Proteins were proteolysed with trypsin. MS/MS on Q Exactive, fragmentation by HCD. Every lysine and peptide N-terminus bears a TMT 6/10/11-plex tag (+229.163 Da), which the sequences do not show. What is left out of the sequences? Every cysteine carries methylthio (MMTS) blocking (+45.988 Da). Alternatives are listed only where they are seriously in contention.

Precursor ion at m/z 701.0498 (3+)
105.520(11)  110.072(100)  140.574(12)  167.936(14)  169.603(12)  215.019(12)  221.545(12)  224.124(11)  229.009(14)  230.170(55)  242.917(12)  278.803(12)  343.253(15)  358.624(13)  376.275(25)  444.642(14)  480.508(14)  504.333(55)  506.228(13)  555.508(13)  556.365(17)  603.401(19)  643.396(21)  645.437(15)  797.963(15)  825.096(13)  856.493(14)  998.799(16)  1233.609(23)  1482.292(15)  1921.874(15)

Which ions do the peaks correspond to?
110.072: Imm-H | 230.170: whole tag | 504.333: y2 | 376.275: y1 | 1233.609: b9 | 643.396: b4 | 603.401: y3 | 556.365: b3 | 343.253: b1

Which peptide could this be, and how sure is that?
1. LNVSVNCLDQHVQK, 0.99